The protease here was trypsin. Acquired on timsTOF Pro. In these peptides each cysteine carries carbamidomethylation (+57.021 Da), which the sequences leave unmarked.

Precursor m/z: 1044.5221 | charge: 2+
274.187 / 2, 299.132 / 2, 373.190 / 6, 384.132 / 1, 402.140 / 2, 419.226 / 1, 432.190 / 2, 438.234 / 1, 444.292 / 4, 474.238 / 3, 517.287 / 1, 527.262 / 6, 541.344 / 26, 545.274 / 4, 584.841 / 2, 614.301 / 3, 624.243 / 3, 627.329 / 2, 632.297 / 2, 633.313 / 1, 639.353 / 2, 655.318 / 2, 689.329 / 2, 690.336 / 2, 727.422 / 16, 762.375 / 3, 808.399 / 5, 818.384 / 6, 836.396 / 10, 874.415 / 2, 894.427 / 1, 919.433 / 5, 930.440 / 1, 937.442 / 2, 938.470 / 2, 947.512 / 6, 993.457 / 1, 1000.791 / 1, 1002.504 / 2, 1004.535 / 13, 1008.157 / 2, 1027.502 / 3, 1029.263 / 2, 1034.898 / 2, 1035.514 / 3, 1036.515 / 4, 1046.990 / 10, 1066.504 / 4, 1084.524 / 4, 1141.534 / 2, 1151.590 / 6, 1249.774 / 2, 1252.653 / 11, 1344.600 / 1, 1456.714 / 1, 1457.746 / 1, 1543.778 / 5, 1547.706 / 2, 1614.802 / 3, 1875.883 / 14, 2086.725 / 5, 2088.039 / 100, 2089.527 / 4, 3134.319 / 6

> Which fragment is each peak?
  274.19 y2
  444.29 y4
  541.34 y5
  727.42 y6
  947.51 y8
  1004.54 y9
  1151.59 y10
  1252.65 y11
  1456.71 y13
  1543.78 y14
  1614.80 y15
  1875.88 y17
  373.19 b3
  474.24 b4
  545.27 b5
  632.30 b6
  689.33 b7
  836.40 b8
  937.44 b9
  1084.52 b10
  1141.53 b11
  1547.71 b14
  527.26 b5-H2O
  614.30 b6-H2O
  818.38 b8-H2O
  919.43 b9-H2O
  1066.50 b10-H2O
  808.40 a8
  1035.51 precursor-H2O(2+)
  2088.04 precursor
  432.19 int. VCTA

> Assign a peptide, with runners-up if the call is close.
LVCTASGFTFGGYWPAVVR (confidence 99%)

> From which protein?
Ig-like domain-containing protein (A0A8C1LZM1, Cyprinus carpio), residues 20 to 38.

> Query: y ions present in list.
y2, y4, y5, y6, y8, y9, y10, y11, y13, y14, y15 and y17.

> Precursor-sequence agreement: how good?
Calculation gives m/z 1044.5222, hence an error of -0.1 ppm.